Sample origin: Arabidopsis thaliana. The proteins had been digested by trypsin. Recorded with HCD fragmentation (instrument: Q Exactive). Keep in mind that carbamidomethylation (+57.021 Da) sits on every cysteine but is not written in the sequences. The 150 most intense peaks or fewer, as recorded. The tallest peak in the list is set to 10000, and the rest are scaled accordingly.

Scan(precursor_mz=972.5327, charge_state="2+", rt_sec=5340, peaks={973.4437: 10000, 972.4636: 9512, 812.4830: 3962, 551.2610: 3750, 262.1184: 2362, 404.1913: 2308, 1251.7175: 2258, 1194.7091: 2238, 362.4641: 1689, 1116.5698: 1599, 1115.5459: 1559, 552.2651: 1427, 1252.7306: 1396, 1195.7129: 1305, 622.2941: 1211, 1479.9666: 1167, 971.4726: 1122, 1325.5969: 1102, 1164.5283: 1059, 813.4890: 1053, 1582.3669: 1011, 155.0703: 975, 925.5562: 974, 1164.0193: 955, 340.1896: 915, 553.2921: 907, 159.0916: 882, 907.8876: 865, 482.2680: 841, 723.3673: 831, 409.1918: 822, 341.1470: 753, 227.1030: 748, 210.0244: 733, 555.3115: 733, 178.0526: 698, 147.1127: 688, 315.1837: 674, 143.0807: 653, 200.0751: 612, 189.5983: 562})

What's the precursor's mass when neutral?
A neutral mass of 1943.051 Da follows from (m/z − 1.00728) × 2.

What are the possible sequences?
  (carb)-VFNFAAGPATLPENVLLK (0.90)

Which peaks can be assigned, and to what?
147.1127 -> y1+; 812.4830 -> y7+; 925.5562 -> y8+; 1194.7091 -> y11+; 1251.7175 -> y12+; 143.0807 -> b1+; 404.1913 -> b3+; 551.2610 -> b4+; 622.2941 -> b5+; 1115.5459 -> b11-NH3+; 227.1030 -> internal PE; 262.1184 -> internal FN; 553.2921 -> internal PENVL; 552.2651 -> b4+ isotope; 813.4890 -> y7+ isotope; 1195.7129 -> y11+ isotope; 1252.7306 -> y12+ isotope

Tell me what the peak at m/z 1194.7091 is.
The ion y11+ gives the peak at m/z 1194.7091; it corresponds to the last 11 residues (PATLPENVLLK), charge 1+.

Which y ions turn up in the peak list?
y1, y7, y8, y11 and y12.

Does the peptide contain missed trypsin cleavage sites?
Missed sites: 0.

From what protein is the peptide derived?
Phosphoserine aminotransferase 1, chloroplastic (PSAT1, Q96255), residues 73 to 90 (other genes whose proteins hold it: 1).